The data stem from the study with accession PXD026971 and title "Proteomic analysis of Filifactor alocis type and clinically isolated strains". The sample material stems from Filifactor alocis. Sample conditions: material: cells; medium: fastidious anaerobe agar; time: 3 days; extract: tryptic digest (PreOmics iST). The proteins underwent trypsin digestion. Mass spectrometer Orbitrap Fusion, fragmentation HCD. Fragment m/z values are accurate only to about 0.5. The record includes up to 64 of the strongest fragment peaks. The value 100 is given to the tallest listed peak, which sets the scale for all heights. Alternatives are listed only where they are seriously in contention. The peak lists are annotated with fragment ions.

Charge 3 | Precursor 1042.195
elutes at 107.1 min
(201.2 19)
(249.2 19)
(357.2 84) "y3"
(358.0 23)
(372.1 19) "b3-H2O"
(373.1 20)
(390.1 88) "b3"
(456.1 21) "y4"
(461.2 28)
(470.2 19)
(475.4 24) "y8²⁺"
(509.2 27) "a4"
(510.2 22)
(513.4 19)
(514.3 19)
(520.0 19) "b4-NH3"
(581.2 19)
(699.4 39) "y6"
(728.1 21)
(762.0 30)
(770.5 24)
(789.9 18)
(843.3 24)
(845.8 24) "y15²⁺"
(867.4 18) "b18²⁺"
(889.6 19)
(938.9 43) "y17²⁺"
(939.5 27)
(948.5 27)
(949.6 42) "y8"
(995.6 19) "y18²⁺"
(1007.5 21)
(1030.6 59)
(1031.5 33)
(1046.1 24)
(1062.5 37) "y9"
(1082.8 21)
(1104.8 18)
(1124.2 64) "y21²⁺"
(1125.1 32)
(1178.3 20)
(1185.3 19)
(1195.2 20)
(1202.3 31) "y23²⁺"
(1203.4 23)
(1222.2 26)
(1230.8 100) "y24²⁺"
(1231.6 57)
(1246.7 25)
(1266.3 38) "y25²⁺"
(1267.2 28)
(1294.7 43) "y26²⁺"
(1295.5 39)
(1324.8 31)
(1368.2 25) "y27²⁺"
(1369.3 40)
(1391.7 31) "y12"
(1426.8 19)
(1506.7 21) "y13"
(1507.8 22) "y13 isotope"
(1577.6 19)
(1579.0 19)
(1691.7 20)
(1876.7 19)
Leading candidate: C(cam)NDFGAGGVSVAIGELADSLEIHLENVPLK
Posterior probability: 99%
Runners-up: none in contention
Mods: carbamidomethylation on C1
Explained intensity: 46%
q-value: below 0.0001
Protein match: Phosphoribosylamine--glycine ligase (purD, D6GSD6)
Taxon: Filifactor alocis
Precursor neutral mass: 3123.563 Da